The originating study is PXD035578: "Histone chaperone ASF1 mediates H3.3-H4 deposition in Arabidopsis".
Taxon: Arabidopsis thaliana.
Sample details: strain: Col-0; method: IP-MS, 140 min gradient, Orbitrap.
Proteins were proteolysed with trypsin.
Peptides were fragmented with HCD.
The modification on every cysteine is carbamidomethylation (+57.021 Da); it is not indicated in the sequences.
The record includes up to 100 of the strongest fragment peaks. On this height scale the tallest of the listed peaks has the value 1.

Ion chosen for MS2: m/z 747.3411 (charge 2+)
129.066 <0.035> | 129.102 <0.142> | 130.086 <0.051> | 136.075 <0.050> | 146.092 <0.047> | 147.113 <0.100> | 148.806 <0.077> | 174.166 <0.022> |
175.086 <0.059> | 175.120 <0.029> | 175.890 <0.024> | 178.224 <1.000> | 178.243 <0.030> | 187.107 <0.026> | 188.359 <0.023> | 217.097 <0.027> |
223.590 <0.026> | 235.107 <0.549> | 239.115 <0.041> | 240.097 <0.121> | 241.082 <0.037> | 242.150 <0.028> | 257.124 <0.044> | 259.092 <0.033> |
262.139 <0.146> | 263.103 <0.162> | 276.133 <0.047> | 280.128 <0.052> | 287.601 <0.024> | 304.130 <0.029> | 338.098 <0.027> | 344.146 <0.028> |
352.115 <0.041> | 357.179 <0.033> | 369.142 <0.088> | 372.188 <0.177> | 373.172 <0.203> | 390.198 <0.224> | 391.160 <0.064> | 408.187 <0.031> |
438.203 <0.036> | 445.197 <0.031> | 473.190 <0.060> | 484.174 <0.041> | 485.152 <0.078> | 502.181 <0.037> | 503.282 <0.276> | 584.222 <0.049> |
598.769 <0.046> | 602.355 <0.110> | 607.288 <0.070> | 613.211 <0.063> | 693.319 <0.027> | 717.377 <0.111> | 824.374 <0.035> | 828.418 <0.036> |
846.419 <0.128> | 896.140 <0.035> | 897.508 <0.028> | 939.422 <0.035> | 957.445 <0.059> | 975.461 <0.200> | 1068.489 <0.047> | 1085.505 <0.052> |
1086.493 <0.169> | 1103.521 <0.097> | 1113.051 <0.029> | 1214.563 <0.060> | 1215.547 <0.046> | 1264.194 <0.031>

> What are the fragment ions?
147.113 y1 +K | 262.139 y2 +D | 390.198 y3 +Q | 503.282 y4 +I | 602.355 y5 +V | 717.377 y6 +D | 846.419 y7 +E | 975.461 y8 +E | 1103.521 y9 +Q | 263.103 b2 +DF | 391.160 b3 +Q | 129.102 y1-18 | 130.086 y1-17 | 372.188 y3-18 | 373.172 y3-17 | 957.445 y8-18 | 1085.505 y9-18 | 1214.563 y10-17 | 607.288 y10-18^2+ | 235.107 a2 | 241.082 internal EE-18 | 242.150 internal IQ | 257.124 internal QQ | 259.092 internal EE | 276.133 internal FQ | 344.146 internal EDV | 357.179 internal IQD | 473.190 internal EEDV | 502.181 internal QEED

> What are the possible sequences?
1) DFQQEEDVIQDK [99%]

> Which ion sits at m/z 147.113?
m/z 147.113 is assigned as y1, that is, the last residue (K), charge 1+.

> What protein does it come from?
FIP1[V]-like protein (FIPS5, F4KDH9), residues 628 to 639; the same sequence is also encoded elsewhere (other genes: 4).